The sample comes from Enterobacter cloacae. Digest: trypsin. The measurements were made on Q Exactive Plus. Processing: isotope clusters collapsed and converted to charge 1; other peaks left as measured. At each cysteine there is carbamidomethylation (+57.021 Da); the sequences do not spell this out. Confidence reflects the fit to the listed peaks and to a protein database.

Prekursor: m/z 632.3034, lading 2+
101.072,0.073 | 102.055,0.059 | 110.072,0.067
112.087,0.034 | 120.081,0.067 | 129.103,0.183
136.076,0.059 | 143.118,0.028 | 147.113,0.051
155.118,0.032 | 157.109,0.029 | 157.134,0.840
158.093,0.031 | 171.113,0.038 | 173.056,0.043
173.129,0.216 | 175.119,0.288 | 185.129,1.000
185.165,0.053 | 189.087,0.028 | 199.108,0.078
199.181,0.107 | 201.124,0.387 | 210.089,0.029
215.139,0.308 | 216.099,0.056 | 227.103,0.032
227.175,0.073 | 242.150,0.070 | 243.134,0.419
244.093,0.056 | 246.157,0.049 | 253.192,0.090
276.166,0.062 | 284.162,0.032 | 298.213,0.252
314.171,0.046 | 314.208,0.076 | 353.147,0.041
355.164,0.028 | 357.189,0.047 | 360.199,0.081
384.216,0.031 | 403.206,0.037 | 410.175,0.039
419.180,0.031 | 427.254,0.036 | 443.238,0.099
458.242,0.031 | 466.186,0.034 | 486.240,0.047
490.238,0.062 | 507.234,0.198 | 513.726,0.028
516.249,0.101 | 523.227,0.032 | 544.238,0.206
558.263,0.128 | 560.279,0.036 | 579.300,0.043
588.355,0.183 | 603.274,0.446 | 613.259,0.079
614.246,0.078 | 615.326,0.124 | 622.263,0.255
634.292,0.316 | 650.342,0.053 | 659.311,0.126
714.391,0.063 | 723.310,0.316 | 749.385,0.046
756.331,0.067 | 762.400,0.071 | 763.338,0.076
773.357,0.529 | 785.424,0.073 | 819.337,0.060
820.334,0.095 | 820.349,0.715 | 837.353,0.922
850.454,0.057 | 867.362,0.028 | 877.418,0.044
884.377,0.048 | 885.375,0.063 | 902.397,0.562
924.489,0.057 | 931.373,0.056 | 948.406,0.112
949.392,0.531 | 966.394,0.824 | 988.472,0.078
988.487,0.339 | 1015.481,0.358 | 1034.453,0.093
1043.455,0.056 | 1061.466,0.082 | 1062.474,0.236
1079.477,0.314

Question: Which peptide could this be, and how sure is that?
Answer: ALLENTDM(ox)NAR
Estimated confidence: confident

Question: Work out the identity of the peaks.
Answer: y1 175.119, y2 246.157, y3 360.199, y4 507.234, y5 622.263, y6 723.310, y7 837.353, y7^2 419.180, y8 966.394, y9 1079.477, b2 185.129, b3 298.213, b4 427.254, y1-H2O 157.109, y1-NH3 158.093, y4-CH4SO 443.238, y5-CH4SO 558.263, y6-CH4SO 659.311, y7-CH4SO 773.357, y7-H2O 819.337, y7-NH3 820.334, y7-H2O^2 410.175, y8-CH4SO 902.397, y9-CH4SO 1015.481, y9-H2O 1061.466, a2 157.134, immonium E 102.055, immonium R-NH3 112.087

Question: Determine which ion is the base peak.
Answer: What appears at m/z 185.129 is b2, namely the first 2 residues (AL), charge 1+.

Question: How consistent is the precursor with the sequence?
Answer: The error is -0.2 ppm relative to the theoretical m/z of 632.3035.

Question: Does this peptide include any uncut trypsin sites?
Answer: None were missed.